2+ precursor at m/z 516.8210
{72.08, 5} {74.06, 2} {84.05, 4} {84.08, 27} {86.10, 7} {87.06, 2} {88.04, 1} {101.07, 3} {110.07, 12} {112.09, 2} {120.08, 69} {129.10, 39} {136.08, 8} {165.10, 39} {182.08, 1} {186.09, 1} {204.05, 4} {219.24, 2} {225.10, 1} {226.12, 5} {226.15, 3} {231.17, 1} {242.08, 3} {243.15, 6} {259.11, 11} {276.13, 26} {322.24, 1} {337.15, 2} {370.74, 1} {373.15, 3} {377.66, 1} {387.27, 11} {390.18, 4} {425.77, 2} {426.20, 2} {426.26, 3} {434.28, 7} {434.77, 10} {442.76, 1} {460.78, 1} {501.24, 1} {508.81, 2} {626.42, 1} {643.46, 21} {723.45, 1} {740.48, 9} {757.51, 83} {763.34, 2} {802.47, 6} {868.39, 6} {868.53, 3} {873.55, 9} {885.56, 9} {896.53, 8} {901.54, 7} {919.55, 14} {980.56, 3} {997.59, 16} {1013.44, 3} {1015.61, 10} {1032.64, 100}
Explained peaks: 231.17 is y2 +VL; 387.27 is y3 +R; 643.46 is y5 +KK; 322.24 is y5++; 757.51 is y6 +N; 885.56 is y7 +Q; 276.13 is b2 +FQ; 390.18 is b3 +N; 802.47 is b6 +KKR; 901.54 is b7 +V; 740.48 is y6-NH3; 370.74 is y6-NH3++; 868.53 is y7-NH3; 434.77 is y7-NH3++; 259.11 is b2-NH3; 373.15 is b3-NH3; 442.76 is b7-NH3++; 873.55 is a7; 1032.64 is p; 243.15 is NK internal; 72.08 is immonium V; 84.05 is immonium Q-NH3; 84.08 is immonium K-NH3; 86.10 is immonium L/I; 87.06 is immonium N; 101.07 is immonium Q; 112.09 is immonium R-NH3; 120.08 is immonium F
Peptide call: FQNKKRVL (0.99)
Modified residues: none
Elemental formula: C47H81N15O11
Theoretical neutral mass: 1031.6240 Da
Share of listed intensity explained: 68%
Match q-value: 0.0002
Protein match: Small ribosomal subunit protein uS17 (RPS11, P62280)
Position in protein: 17-24
Organism: Homo sapiens
Residues the ladder does not order: none

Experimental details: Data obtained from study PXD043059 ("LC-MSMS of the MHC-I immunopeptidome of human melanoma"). The sample was obtained from Homo sapiens. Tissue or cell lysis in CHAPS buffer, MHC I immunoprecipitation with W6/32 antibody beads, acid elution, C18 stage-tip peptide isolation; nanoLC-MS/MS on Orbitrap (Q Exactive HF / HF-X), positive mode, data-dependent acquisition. Sample details: extract: MHC class I immunoprecipitated peptides. Proteolytic digestion was not part of the sample preparation.